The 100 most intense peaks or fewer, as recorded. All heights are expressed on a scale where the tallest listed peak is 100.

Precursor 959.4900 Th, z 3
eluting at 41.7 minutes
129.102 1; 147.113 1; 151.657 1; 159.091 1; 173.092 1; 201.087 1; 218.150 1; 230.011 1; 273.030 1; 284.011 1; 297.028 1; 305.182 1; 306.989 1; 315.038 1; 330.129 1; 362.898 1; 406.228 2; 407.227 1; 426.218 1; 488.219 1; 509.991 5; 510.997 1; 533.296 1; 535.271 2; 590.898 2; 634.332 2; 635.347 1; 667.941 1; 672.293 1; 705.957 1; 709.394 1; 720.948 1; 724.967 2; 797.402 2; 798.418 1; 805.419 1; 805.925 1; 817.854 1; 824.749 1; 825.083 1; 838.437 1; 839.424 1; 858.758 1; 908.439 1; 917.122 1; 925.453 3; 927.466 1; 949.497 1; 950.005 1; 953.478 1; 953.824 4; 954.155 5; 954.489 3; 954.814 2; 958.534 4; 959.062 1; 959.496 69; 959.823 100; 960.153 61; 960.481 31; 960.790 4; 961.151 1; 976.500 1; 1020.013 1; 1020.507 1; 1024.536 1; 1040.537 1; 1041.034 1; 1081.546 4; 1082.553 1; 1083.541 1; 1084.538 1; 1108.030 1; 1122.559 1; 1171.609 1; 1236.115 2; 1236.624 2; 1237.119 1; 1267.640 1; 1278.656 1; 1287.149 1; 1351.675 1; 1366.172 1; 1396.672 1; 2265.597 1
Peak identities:
* 129.102 = y1-H2O
* 147.113 = y1
* 159.091 = imm(W)
* 173.092 = internal EA-CO
* 201.087 = internal EA
* 218.150 = y2
* 305.182 = y3
* 330.129 = internal EEA
* 406.228 = y4
* 407.227 = y4 isotope
* 533.296 = b9^2
* 535.271 = y5
* 634.332 = y6
* 709.394 = b6
* 797.402 = y7
* 805.419 = b14^2
* 805.925 = b14^2 isotope
* 838.437 = b7
* 908.439 = y8-NH3
* 925.453 = y8
* 953.478 = precursor-H2O^3
* 953.824 = precursor-NH3^3
* 954.155 = precursor-NH3^3 isotope
* 954.489 = precursor-NH3^3 2nd isotope
* 976.500 = b17^2
* 1020.013 = y18^2
* 1020.507 = y18^2 isotope
* 1024.536 = y9
* 1040.537 = b18^2
* 1041.034 = b18^2 isotope
* 1081.546 = y10
* 1082.553 = y10 isotope
* 1084.538 = y19^2
* 1171.609 = b20^2
* 1236.115 = b21^2
* 1236.624 = b21^2 isotope
* 1237.119 = b21^2 2nd isotope
* 1267.640 = y11
* 1351.675 = y24-H2O^2
* 1396.672 = y12
Candidate peptides:
#1 RQVPVEEARSKAEEWGVQYVETSAK (confidence 99%)
Elemental formula: C125H198N36O42; Explained intensity: 15%; Cleavages seen: 15 of 24; From protein: Ras-related protein Ral-B (RALB, P11234)

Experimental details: The sample analysed here came from Homo sapiens. Protease used: trypsin. Tandem mass spectra were obtained by HCD.